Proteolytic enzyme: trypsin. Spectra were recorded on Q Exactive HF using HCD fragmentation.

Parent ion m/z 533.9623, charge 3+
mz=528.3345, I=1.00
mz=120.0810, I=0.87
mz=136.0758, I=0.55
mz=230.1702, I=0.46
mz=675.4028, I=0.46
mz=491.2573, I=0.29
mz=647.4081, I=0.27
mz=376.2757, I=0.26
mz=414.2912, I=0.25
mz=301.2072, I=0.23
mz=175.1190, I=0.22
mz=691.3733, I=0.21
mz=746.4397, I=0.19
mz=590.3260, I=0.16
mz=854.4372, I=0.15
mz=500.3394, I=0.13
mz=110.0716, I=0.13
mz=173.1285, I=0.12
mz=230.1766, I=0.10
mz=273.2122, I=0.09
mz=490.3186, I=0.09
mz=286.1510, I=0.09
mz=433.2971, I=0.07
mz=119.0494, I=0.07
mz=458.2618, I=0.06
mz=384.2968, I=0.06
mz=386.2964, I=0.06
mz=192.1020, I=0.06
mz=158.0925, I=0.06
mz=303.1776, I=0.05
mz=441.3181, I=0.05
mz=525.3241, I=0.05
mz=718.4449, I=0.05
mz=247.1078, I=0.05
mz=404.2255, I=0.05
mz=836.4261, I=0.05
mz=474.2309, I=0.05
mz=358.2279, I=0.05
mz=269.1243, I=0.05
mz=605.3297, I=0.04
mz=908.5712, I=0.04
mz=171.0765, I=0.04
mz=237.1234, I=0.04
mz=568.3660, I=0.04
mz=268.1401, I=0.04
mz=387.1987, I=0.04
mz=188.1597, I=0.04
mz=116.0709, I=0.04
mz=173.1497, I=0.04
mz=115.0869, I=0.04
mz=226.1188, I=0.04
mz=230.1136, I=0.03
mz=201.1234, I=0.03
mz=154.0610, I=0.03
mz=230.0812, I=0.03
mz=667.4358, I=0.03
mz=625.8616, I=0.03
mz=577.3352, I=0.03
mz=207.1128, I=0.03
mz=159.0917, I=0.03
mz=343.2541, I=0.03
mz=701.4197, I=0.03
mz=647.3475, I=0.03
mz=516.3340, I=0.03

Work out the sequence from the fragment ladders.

The precursor ion (m/z 533.9623, charge 3+) has a neutral mass of 1598.865 Da.

Reading from the C-terminal end, the y series starts at water plus a proton (19.018):
y1 175.1190: +156.1012 = R
y2 303.1776: +128.0586 = Q
y3 404.2255: +101.0479 = T
y4 491.2573: +87.0318 = S
y5 590.3260: +99.0687 = V
y6 691.3733: +101.0473 = T
y7 854.4372: +163.0639 = Y
Final y -> MH+: 745.44 = a stretch of undetermined residues

From a start of one proton (1.007), the b ions read from the N-terminal end:
b1 301.2072: +300.1999 = A with the terminal +229.16
b2 414.2912: +113.0840 = L/I
b3 528.3345: +114.0433 = N
b4 675.4028: +147.0683 = F
b5 746.4397: +71.0369 = A

Peptide: [+229.1629]-ALNFAYTVSTQR | calculated mass: 1598.862 Da. The steps do not tell L from I, so the letters chosen there are not shown by the ladders.

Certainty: 99%
Peak assignments:
175.1190 y1 +R
303.1776 y2 +Q
404.2255 y3 +T
491.2573 y4 +S
590.3260 y5 +V
691.3733 y6 +T
854.4372 y7 +Y
301.2072 b1 +[+229.1629]-A
414.2912 b2 +L
528.3345 b3 +N
675.4028 b4 +F
746.4397 b5 +A
158.0925 y1-NH3
286.1510 y2-NH3
387.1987 y3-NH3
474.2309 y4-NH3
836.4261 y7-H2O
273.2122 a1
386.2964 a2
500.3394 a3
647.4081 a4
718.4449 a5
173.1285 int. TV-CO
201.1234 int. TV
230.1136 int. TQ
120.0810 Imm-F
136.0758 Imm-Y
230.1702 tag ion